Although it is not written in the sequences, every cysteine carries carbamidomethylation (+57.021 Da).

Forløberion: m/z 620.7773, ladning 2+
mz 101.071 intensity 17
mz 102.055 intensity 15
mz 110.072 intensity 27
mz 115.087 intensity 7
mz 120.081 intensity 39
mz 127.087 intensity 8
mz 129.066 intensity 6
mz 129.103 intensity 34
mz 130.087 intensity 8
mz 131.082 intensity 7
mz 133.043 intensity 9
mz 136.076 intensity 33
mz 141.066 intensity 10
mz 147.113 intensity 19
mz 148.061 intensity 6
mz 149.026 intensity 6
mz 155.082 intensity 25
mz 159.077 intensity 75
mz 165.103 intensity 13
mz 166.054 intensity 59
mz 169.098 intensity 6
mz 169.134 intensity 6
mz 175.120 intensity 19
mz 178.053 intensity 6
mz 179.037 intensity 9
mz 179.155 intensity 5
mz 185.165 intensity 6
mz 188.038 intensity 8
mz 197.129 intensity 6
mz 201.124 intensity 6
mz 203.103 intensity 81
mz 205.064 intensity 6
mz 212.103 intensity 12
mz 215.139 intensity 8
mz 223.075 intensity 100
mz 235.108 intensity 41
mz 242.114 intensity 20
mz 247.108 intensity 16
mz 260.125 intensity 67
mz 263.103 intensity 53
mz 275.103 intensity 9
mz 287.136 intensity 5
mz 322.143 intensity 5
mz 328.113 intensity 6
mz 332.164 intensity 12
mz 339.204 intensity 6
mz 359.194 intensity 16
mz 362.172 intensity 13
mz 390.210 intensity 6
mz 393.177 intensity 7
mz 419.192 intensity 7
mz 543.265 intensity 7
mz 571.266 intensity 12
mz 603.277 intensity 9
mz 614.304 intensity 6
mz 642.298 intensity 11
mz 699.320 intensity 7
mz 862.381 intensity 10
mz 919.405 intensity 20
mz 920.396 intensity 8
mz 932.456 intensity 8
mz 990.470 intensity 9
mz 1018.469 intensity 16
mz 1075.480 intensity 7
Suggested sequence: GTQFHAGYGVGM(ox)
Conf.: confident
Could also be: none found
Theoretical neutral mass: 1239.5343 Da
Error: +4.7 ppm
Bonds covered: 9 of 11
Termini: one end was not made by the enzyme
Assigned peaks:
y1	166.05
y2	223.08
y3	322.14
b2	159.08
b3	287.14
b5	571.27
b6	642.30
b7	699.32
b8	862.38
b9	919.41
b10	1018.47
b11	1075.48
y1-CH4SO	102.06
y2-H2O	205.06
b2-H2O	141.07
a2	131.08
a5	543.27
a6	614.30
imm(Q)	101.07
imm(H)	110.07
imm(F)	120.08
imm(Y)	136.08

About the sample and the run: The protein sample was treated with trypsin for digestion. Mass spectrometer Q Exactive, fragmentation HCD.